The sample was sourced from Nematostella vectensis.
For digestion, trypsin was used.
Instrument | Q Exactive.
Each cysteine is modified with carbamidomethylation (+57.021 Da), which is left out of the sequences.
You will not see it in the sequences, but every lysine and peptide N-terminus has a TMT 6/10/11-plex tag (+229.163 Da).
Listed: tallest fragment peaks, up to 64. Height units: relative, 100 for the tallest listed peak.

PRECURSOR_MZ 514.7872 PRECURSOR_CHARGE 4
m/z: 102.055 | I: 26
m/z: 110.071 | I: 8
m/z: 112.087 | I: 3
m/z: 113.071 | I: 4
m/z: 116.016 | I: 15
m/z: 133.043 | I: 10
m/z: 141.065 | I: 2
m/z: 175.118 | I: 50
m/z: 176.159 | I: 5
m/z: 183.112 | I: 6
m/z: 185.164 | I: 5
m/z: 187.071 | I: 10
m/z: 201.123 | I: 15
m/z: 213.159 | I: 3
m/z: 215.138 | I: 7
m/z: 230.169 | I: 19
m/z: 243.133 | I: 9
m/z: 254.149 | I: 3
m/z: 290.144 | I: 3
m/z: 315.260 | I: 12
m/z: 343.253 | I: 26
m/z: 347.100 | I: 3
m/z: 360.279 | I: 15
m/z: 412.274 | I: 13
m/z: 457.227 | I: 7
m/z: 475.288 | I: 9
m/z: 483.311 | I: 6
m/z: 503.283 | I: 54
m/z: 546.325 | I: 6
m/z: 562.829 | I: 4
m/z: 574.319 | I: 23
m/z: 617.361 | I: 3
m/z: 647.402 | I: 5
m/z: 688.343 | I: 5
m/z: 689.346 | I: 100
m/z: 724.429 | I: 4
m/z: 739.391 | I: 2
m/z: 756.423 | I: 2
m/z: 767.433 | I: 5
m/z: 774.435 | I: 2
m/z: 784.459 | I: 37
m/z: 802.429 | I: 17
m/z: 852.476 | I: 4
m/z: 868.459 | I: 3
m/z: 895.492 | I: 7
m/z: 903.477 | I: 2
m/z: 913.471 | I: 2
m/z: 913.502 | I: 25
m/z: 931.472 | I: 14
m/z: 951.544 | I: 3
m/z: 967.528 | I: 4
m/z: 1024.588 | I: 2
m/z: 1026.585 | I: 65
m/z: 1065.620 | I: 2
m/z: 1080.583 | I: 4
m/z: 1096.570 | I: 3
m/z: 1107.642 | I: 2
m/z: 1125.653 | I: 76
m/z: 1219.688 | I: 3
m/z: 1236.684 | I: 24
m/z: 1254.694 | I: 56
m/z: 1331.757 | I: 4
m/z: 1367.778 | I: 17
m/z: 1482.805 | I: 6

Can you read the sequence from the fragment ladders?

Precursor record: m/z 514.7872 | charge 4+ | neutral mass 2055.120 Da.

y ions read from the C-terminal end; the starting point is water plus a proton (19.018):
y1 175.118: +156.100 = R
y2 290.144: +115.026 = D
y3 647.402: +357.258 = K(+229.16)
y4 784.459: +137.057 = H
y5 913.502: +129.043 = E
y6 1026.585: +113.083 = L/I
y7 1125.653: +99.068 = V
y8 1254.694: +129.041 = E
y9 1367.778: +113.084 = L/I
y10 1482.805: +115.027 = D
Remainder from the last y ion to MH+: 573.32 = a gap that this step does not resolve

b ladder from the N-terminus, baseline proton = 1.007:
b1 343.253: +342.246 = L/I with the terminal +229.16
b2 503.283: +160.030 = C(+57.02)
b3 574.319: +71.036 = A
b4 689.346: +115.027 = D
b5 802.429: +113.083 = L/I
b6 931.472: +129.043 = E

The matched peptide is ICADLEVLEHKDR, calculated mass 2055.119 Da. Note that the steps do not separate L from I.

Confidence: 99%
Identified fragments:
mz,ion
102.055,imm E
110.071,imm H
112.087,imm R-17
133.043,imm C(cam)
175.118,y1
185.164,internal-VL-28
187.071,internal-AD
213.159,internal-VL
215.138,internal-LE-28
230.169,cleaved tag
243.133,internal-LE
290.144,y2
315.260,a1
343.253,b1
347.100,internal-CAD
457.227,internal-DLEV
475.288,a2
503.283,b2
546.325,a3
574.319,b3
647.402,y3
689.346,b4
739.391,internal-EHKD
767.433,y4-17
774.435,a5
784.459,y4
802.429,b5
895.492,y5-18
903.477,a6
913.502,y5
931.472,b6
1026.585,y6
1107.642,y7-18
1125.653,y7
1236.684,y8-18
1254.694,y8
1367.778,y9
1482.805,y10